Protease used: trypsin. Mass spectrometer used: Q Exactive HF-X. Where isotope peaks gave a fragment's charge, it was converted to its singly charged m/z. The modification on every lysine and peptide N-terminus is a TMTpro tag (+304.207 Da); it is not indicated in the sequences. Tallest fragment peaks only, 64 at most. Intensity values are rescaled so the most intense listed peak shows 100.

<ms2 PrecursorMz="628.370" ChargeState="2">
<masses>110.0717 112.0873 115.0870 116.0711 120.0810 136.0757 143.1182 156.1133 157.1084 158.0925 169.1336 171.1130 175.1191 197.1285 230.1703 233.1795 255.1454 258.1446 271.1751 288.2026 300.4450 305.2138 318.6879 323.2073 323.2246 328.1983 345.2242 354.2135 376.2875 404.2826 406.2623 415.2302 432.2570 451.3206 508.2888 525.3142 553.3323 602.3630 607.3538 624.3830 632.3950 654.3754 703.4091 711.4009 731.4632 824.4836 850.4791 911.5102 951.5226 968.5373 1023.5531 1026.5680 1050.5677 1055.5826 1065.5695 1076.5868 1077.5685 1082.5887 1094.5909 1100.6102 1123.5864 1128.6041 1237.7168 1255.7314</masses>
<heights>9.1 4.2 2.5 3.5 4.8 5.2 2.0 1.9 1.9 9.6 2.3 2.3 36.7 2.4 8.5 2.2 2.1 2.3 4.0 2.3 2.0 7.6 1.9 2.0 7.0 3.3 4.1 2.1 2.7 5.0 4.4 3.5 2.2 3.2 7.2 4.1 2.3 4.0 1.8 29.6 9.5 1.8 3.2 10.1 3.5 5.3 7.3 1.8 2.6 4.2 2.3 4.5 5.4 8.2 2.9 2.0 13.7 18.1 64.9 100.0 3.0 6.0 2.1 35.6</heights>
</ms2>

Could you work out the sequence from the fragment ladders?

Taking the precursor at m/z 628.370 with its charge of 2+, we get a neutral mass of 1254.725 Da.

Take water plus a proton (19.018) as the start and read the y series from the C-terminus:
y1 175.1191: +156.1013 = R
y2 288.2026: +113.0835 = L/I
y3 345.2242: +57.0216 = G
y4 432.2570: +87.0328 = S
y6 602.3630: +170.1060 = a gap that could be A + V, or G + L/I
y7 703.4091: +101.0461 = T
y8 850.4791: +147.0700 = F
Step from the last y ion to MH+: 405.25 = T with the terminal +304.21

In the b series, reading runs from the N-terminus and begins at a proton (1.007):
b1 406.2623: +405.2550 = T with the terminal +304.21
b2 553.3323: +147.0700 = F
b3 654.3754: +101.0431 = T
b4 711.4009: +57.0255 = G
b5 824.4836: +113.0827 = L/I
b6 911.5102: +87.0266 = S
b7 968.5373: +57.0271 = G
Subtracting water and the last b ion from MH+: 269.18 = a gap that could be L/I + R

The matched peptide reads TFTGLSGLR and has a calculated mass of 1254.726 Da. The masses do not tell L from I, so that choice is not read from the ladders.

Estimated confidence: very high
Fragment annotation: imm(R-NH3) 112.0873 | imm(F) 120.0810 | y1-H2O 157.1084 | y1-NH3 158.0925 | y1 175.1191 | internal GLS 258.1446 | y2-NH3 271.1751 | y2 288.2026 | whole tag 305.2138 | y3-NH3 328.1983 | y3 345.2242 | b1 406.2623 | y4-NH3 415.2302 | y4 432.2570 | b2 553.3323 | y6 602.3630 | b3 654.3754 | y7 703.4091 | b4 711.4009 | b5 824.4836 | y8 850.4791 | b6 911.5102 | b7 968.5373 | precursor 1255.7314